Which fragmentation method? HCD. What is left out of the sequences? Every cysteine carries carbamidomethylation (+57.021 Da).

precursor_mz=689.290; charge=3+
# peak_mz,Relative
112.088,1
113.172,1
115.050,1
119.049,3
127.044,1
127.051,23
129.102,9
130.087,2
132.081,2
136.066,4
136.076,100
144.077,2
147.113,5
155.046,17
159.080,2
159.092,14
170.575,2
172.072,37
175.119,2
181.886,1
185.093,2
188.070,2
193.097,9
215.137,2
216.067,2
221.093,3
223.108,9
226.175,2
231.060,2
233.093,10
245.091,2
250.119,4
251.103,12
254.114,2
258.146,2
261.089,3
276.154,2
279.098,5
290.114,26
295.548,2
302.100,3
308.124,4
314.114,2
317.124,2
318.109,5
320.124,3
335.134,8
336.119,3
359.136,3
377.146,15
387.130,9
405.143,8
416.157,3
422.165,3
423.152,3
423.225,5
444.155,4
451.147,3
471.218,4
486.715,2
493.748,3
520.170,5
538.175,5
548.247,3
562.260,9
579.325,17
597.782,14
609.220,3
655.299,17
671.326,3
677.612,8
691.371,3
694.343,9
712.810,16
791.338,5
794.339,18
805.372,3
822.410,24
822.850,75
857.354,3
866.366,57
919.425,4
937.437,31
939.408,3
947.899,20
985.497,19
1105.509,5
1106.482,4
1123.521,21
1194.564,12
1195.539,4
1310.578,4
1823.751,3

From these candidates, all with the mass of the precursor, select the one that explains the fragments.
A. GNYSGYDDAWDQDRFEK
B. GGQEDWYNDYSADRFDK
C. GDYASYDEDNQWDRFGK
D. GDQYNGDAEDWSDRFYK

A.

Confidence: 99%
Peak assignments:
112.088 Imm-R-NH3
129.102 y1-H2O
130.087 y1-NH3
136.076 Imm-Y
144.077 a2
147.113 y1
155.046 b2-NH3
159.092 Imm-W
172.072 b2
193.097 internal GY-CO
221.093 internal GY
223.108 internal YS-CO
231.060 internal DD
233.093 internal YS-H2O
251.103 internal YS
258.146 y2-H2O
276.154 y2
279.098 internal YD
290.114 internal YSG-H2O
302.100 internal DDA
308.124 internal YSG
317.124 b3-H2O
318.109 b3-NH3
335.134 b3
336.119 internal GYD
405.143 b4-NH3
422.165 b4
423.152 internal SGYD
423.225 y3
451.147 internal GYDD
548.247 internal DRFE
562.260 y8 2+
579.325 y4
597.782 y9 2+
655.299 y10 2+
694.343 y5
712.810 y11 2+
794.339 y12 2+
805.372 y6-NH3
822.410 y6
822.850 y13 2+
857.354 y14-H2O 2+
866.366 y14 2+
919.425 y7-H2O
937.437 y7
947.899 y15 2+
1105.509 y8-H2O
1106.482 y8-NH3
1123.521 y8
1194.564 y9